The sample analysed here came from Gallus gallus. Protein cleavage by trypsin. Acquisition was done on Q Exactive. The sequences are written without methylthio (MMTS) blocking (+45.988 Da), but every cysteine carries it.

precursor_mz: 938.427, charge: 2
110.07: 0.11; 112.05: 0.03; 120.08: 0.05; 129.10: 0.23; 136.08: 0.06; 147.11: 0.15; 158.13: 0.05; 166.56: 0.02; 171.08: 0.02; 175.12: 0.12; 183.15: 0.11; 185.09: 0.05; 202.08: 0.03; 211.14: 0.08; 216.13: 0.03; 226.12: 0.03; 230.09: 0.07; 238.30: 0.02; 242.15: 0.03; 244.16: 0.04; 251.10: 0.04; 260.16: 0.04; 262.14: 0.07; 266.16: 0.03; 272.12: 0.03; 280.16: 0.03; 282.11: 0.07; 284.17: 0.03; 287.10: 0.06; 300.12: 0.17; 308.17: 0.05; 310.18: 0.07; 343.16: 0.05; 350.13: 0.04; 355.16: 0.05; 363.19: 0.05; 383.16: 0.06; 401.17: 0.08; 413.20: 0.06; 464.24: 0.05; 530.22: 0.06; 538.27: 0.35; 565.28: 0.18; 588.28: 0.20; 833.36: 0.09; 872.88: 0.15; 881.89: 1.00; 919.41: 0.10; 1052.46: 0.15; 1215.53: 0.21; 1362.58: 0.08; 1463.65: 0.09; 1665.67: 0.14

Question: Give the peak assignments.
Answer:
120.08 Imm-F
129.10 y1-H2O
136.08 Imm-Y
147.11 y1
183.15 a2
185.09 PS internal
211.14 b2
262.14 y2
280.16 b3-H2O
282.11 PSD-H2O internal
300.12 PSD internal
363.19 y3
401.17 PSDT internal
413.20 b4
464.24 y4
565.28 y5
833.36 y14(2+)
872.88 y15-H2O(2+)
881.89 y15(2+)
1052.46 y9
1215.53 y10
1362.58 y11
1463.65 y12

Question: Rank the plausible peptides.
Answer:
1) IPSDTFYDKEDTTTDK 0.99

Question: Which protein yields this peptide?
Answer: Dystroglycan 1 (DAG1, A4VAR9), residues 519 to 534.

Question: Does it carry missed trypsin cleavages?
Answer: 1, C-terminal to K9.

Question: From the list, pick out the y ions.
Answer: y1, y2, y3, y4, y5, y9, y10, y11, y12, y14 and y15.